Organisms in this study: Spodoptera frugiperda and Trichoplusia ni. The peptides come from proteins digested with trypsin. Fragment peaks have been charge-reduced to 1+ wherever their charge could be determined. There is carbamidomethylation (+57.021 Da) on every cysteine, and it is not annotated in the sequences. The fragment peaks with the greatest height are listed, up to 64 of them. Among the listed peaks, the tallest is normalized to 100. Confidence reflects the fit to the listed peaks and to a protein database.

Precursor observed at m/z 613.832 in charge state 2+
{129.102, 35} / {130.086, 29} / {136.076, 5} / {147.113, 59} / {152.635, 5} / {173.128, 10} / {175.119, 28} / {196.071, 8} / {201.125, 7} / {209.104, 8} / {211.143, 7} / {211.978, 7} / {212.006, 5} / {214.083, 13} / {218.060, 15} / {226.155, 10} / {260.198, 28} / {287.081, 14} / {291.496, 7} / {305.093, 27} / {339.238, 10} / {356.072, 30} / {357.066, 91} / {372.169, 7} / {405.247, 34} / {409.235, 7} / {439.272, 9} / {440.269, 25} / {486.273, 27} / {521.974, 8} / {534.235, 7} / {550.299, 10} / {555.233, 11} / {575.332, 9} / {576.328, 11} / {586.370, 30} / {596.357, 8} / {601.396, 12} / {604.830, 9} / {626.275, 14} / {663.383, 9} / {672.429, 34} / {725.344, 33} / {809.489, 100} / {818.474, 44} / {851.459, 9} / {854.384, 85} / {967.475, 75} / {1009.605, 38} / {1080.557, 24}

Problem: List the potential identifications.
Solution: GCSIHAVELLK (very strong)

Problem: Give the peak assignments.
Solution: 147.113: y1 | 260.198: y2 | 601.396: y5 | 672.429: y6 | 809.489: y7 | 405.247: y7++ | 1009.605: y9 | 218.060: b2 | 305.093: b3 | 555.233: b5 | 626.275: b6 | 725.344: b7 | 854.384: b8 | 967.475: b9 | 1080.557: b10 | 129.102: y1-H2O | 130.086: y1-NH3 | 287.081: b3-H2O | 604.830: prec-H2O++ | 173.128: int SI-CO | 201.125: int SI | 209.104: int HA

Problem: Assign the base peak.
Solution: The peak at m/z 809.489 comes from y7, that is, the last 7 residues (HAVELLK), charge 1+.

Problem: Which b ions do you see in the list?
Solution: b2, b3, b5, b6, b7, b8, b9 and b10.

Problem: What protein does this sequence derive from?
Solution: Queuosine 5'-phosphate N-glycosylase/hydrolase (LOC118279389, A0A9R0DIE6, Spodoptera frugiperda), residues 362 to 372 (not unique: other genes encoding it, 2).

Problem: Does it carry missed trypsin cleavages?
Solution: No site was missed.